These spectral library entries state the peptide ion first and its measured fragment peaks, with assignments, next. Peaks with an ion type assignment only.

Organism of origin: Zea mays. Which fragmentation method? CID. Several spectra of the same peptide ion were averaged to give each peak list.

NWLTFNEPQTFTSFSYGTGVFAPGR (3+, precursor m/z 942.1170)
mz 301.124 intensity 17 ion b2,
mz 329.186 intensity 54 ion y3,
mz 400.224 intensity 43 ion y4,
mz 414.205 intensity 28 ion b3,
mz 515.254 intensity 30 ion b4,
mz 547.291 intensity 74 ion y5,
mz 644.309 intensity 20 ion b5-H2O,
mz 646.357 intensity 27 ion y6,
mz 703.379 intensity 71 ion y7,
mz 776.358 intensity 23 ion b6,
mz 804.423 intensity 36 ion y8,
mz 861.446 intensity 100 ion y9,
mz 888.381 intensity 19 ion b7-NH3,
mz 905.403 intensity 62 ion b7,
mz 936.433 intensity 21 ion precursor-NH3(3+),
mz 960.454 intensity 28 ion y18(2+),
mz 1024.512 intensity 30 ion y10,
mz 1111.536 intensity 25 ion y11
Certainty: secure, 99%

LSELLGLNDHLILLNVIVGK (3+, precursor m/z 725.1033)
mz 312.150 intensity 22 ion b3-H2O,
mz 330.159 intensity 31 ion b3,
mz 443.241 intensity 29 ion b4,
mz 528.329 intensity 11 ion a5,
mz 538.315 intensity 12 ion b5-H2O,
mz 556.322 intensity 18 ion b5,
mz 629.388 intensity 10 ion y6,
mz 719.424 intensity 8 ion precursor-NH3(3+),
mz 742.469 intensity 11 ion y7,
mz 780.962 intensity 10 ion y14(2+),
mz 781.469 intensity 16 ion y14(2+)+i,
mz 809.477 intensity 100 ion y15(2+),
mz 855.551 intensity 9 ion y8,
mz 866.018 intensity 67 ion y16(2+),
mz 922.561 intensity 29 ion y17(2+),
mz 923.060 intensity 47 ion y17(2+)+i,
mz 968.634 intensity 6 ion y9,
mz 987.079 intensity 24 ion y18(2+),
mz 987.578 intensity 34 ion y18(2+)+i,
mz 1030.595 intensity 33 ion y19(2+)
Certainty: secure, 99%

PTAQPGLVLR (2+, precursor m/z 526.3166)
mz 199.104 intensity 3 ion b2,
mz 252.130 intensity 3 ion b3-H2O,
mz 270.140 intensity 4 ion b3,
mz 288.197 intensity 2 ion y2,
mz 354.170 intensity 2 ion internal AQPG,
mz 367.227 intensity 3 ion internal PGLV,
mz 370.202 intensity 5 ion a4,
mz 370.235 intensity 1 ion y3-NH3,
mz 387.266 intensity 4 ion y3,
mz 398.197 intensity 11 ion b4,
mz 480.310 intensity 2 ion internal PGLVL,
mz 495.251 intensity 1 ion b5,
mz 517.798 intensity 2 ion precursor-NH3(2+),
mz 557.370 intensity 9 ion y5,
mz 637.394 intensity 6 ion y6-NH3,
mz 647.336 intensity 2 ion b7-H2O,
mz 654.419 intensity 100 ion y6,
mz 765.454 intensity 7 ion y7-NH3,
mz 782.476 intensity 19 ion y7,
mz 836.487 intensity 5 ion y8-NH3,
mz 853.512 intensity 44 ion y8,
mz 936.545 intensity 2 ion y9-H2O,
mz 937.535 intensity 5 ion y9-NH3,
mz 954.560 intensity 31 ion y9
Certainty: secure, 99%